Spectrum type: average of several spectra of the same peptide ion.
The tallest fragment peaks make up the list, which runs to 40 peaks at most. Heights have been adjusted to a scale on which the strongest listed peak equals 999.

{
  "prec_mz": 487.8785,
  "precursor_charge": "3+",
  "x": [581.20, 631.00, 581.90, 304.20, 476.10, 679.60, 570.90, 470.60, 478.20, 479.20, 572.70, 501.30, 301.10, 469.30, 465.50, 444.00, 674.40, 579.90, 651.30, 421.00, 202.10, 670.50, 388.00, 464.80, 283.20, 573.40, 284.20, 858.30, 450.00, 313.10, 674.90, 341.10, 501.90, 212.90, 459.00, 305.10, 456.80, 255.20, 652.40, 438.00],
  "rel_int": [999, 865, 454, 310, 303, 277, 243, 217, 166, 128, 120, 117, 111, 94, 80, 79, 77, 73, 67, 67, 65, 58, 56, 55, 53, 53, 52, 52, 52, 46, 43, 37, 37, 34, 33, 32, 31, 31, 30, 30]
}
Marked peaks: 304.20 is y2 | 501.30 is y8++ | 581.20 is y9++ | 631.00 is y10++ | 674.40 is y11++ | 202.10 is b2 | 301.10 is b3 | 579.90 is b10++ | 651.30 is y5-H2O | 283.20 is b3-H2O | 570.90 is b10-H2O++ | 465.50 is b8++ or y7++ | 572.70 is y9-NH3++ or y9-H2O++
Interpretation: NSVC[Carbamidomethyl]ATC[Carbamidomethyl]HLDER (secure)
Modifications: carbamidomethylation on C4 and carbamidomethylation on C7 | Chemical formula: C56H92N20O22S2 | Calculated mass: 1460.6136 Da | Bonds covered: 5 of 11 | Source protein: DNA-directed RNA polymerase I subunit rpa1 (rpa1, P15398) | Protein positions: 60-71 | Species: Schizosaccharomyces pombe

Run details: Source species: Schizosaccharomyces pombe. Fragmentation technique: CID. Fragments were measured at unit resolution, so match them within 0.5 m/z.